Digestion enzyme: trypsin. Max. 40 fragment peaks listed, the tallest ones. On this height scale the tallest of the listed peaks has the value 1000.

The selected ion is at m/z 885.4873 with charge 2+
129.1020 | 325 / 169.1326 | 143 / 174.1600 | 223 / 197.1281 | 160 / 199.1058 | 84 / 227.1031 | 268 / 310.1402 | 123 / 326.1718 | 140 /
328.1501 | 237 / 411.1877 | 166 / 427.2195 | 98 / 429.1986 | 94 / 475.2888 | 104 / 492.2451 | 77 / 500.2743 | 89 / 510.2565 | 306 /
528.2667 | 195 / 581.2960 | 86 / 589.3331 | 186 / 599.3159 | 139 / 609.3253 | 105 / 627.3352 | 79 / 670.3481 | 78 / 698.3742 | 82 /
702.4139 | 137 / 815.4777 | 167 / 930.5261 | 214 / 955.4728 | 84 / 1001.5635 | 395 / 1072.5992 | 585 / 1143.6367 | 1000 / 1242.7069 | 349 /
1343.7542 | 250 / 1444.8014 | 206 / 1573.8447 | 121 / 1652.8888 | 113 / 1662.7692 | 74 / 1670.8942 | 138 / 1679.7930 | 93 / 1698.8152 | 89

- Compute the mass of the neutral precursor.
  Multiplying (m/z − 1.00728) by 2 gives a neutral mass of 1768.960 Da.

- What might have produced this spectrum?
  VPETTVAAADLLNTNIK
Confidence: 0.99

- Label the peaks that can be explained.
  129.1020 [y1-H2O]; 169.1326 [a2]; 197.1281 [b2]; 199.1058 [PE-CO internal]; 227.1031 [PE internal]; 310.1402 [PET-H2O internal]; 326.1718 [b3]; 328.1501 [PET internal]; 427.2195 [b4]; 429.1986 [PETT internal]; 475.2888 [y4]; 500.2743 [a5]; 510.2565 [b5-H2O]; 528.2667 [b5]; 589.3331 [y5]; 609.3253 [b6-H2O]; 627.3352 [b6]; 698.3742 [b7]; 702.4139 [y6]; 930.5261 [y8]; 955.4728 [b10]; 1001.5635 [y9]; 1072.5992 [y10]; 1143.6367 [y11]; 1242.7069 [y12]; 1343.7542 [y13]; 1444.8014 [y14]; 1573.8447 [y15]; 1652.8888 [y16-H2O]; 1670.8942 [y16]

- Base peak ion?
  For m/z 1143.6367, the assignment is y11: the last 11 residues (AAADLLNTNIK), charge 1+.

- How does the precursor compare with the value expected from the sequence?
  Computed m/z 885.4858, giving +1.7 ppm error.

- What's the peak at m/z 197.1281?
  m/z 197.1281 is assigned as b2, that is, the first 2 residues (VP), charge 1+.